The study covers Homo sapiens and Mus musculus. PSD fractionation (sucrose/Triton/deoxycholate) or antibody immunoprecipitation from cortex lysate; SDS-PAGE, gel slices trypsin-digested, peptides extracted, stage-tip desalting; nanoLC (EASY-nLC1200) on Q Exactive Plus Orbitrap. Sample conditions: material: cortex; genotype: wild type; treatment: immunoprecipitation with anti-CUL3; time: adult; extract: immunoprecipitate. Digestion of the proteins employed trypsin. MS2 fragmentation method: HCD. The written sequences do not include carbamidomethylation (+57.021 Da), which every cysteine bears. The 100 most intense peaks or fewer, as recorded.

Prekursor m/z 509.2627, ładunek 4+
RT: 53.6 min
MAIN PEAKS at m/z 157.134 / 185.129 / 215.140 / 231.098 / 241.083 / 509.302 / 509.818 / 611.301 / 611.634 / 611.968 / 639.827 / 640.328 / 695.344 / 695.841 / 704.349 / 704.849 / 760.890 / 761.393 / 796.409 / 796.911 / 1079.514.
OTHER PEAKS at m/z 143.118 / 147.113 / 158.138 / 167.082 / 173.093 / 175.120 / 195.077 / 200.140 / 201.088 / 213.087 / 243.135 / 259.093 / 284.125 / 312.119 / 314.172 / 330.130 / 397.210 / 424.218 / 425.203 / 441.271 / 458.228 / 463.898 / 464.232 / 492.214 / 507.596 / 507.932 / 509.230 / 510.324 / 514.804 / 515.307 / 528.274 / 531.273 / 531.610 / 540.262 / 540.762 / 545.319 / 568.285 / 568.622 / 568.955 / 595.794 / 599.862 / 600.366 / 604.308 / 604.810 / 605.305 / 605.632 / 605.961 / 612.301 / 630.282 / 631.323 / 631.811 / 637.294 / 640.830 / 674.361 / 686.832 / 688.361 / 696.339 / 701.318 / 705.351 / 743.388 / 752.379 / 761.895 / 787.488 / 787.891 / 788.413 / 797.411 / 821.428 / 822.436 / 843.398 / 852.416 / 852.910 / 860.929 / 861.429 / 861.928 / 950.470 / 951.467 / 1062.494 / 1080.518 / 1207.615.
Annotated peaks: 147.113: y1; 157.134: a2; 158.138: a2 iso1; 173.093: int EA-CO; 185.129: b2; 200.140: int AK; 201.088: int EA; 215.140: int LE-CO; 231.098: int EE-CO; 241.083: int EE-H2O; 243.135: int LE; 259.093: int EE; 312.119: int EEA-H2O; 314.172: b3; 330.130: int EEA; 425.203: b4-H2O; 458.228: int EAKE; 507.596: y12^3; 507.932: y12^3 iso1; 531.273: y13^3; 531.610: y13^3 iso1; 540.262: y8^2; 540.762: y8^2 iso1; 545.319: y4; 595.794: y9-NH3^2; 604.308: y9^2; 604.810: y9^2 iso1; 639.827: y10^2; 640.328: y10^2 iso1; 640.830: y10^2 iso2; 674.361: y5; 695.344: y11-H2O^2; 695.841: y11-H2O^2 iso1; 696.339: y11-H2O^2 iso2; 704.349: y11^2; 704.849: y11^2 iso1; 705.351: y11^2 iso2; 752.379: y12-NH3^2; 760.890: y12^2; 761.393: y12^2 iso1; 761.895: y12^2 iso2; 787.891: y13-NH3^2; 796.409: y13^2; 796.911: y13^2 iso1; 797.411: y13^2 iso2; 821.428: y6; 822.436: y6 iso1; 852.416: y14-NH3^2; 860.929: y14^2; 861.429: y14^2 iso1; 861.928: y14^2 iso2; 950.470: y7; 951.467: y7 iso1; 1062.494: y8-NH3; 1079.514: y8; 1080.518: y8 iso1; 1207.615: y9
Rank 1: ALEEALEAKEEFERQNK
Reliability: very high, 99%
Modifications: none; Chemical formula: C87H140N24O32; Precursor mass error: +7.4 ppm; Intensity explained: 70%; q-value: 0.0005; Measured neutral mass: 2033.022 Da; Residues whose order the peaks leave open: A1-L2, R14-N16